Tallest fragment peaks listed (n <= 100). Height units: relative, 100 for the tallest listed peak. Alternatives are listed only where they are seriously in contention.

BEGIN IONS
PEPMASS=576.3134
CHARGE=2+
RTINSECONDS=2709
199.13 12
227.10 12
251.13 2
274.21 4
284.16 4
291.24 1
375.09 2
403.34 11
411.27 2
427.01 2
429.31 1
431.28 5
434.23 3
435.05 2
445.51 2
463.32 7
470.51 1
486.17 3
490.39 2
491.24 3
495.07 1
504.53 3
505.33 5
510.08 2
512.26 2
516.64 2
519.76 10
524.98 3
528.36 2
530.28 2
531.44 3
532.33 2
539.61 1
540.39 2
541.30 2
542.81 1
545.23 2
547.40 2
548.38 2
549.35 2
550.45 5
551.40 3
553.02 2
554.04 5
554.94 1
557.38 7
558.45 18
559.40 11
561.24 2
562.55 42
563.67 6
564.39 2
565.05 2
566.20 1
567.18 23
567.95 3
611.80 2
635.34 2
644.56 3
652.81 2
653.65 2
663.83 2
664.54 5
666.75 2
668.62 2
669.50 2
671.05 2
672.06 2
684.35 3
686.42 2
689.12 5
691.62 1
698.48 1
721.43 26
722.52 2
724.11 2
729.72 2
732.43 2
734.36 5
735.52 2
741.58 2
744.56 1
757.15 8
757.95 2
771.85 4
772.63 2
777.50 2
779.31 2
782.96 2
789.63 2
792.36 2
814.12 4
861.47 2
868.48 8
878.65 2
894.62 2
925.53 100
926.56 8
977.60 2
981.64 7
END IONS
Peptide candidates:
1) LIGFGNFEVR - firm
Formula: C54H82N14O14; Mass error: -1.1 ppm; Bond coverage: 8 of 9; Source protein: DNA-binding protein HU 1 (hbs, P08821); Location: 44-53; Taxon: Bacillus subtilis; Observed mass: 1150.612 Da; Specificity: one end was not made by the enzyme; Order not fixed by the main ion series: F7-E8
What each peak is:
925.53 y8
721.43 y6
567.18 precursor-H2O++
227.10 b2
199.13 a2
403.34 y3 or a4
519.76 y9++
926.56 y8 isotope
868.48 y7
463.32 y8++
431.28 b4
664.54 y5
550.45 y4
274.21 y2
284.16 b3
878.65 b8
722.52 y6 isotope
977.60 b9

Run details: Sample source (organism): Bacillus subtilis subsp. subtilis str. 168. Sample details: strain: 168 trp+; material: cells (intracellular proteins); extract: Lys-C digest; method: LTQ Orbitrap Elite, CID. The data were collected using CID fragmentation. Low-resolution MS/MS; allow 0.5 m/z on fragment masses.